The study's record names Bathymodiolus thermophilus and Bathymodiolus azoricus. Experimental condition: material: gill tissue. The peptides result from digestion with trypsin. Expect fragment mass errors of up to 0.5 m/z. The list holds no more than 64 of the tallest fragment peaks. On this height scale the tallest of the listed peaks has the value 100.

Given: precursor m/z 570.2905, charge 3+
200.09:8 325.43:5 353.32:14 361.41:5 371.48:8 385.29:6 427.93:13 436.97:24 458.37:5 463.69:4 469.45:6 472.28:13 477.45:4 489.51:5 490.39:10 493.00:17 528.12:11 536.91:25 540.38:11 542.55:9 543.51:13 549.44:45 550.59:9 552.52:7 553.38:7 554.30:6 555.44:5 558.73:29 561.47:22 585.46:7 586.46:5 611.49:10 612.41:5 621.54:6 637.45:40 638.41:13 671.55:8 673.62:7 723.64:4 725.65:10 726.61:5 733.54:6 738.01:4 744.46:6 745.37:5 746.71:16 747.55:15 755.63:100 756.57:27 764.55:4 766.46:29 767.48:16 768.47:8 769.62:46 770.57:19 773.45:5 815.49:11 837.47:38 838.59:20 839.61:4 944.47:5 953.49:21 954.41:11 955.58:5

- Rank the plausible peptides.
  AKPATAANM[+15.9949]AEFETIK
Probability: 99%
Alternative assignments: nothing close

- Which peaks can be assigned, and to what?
  200.09 [b2]; 361.41 [y3]; 427.93 [b9-H2O(2+)]; 436.97 [b9(2+)]; 469.45 [b5]; 472.28 [b10(2+) or y4-H2O]; 490.39 [y4]; 493.00 [y8(2+)]; 536.91 [b11(2+)]; 540.38 [b6]; 549.44 [y9(2+)]; 585.46 [y10(2+)]; 611.49 [b7]; 612.41 [b7 isotope]; 637.45 [y5]; 638.41 [y5 isotope]; 671.55 [y12(2+)]; 725.65 [b14(2+) or b8]; 755.63 [y14(2+)]; 766.46 [y6]; 767.48 [y6 isotope]; 837.47 [y7]; 838.59 [y7 isotope]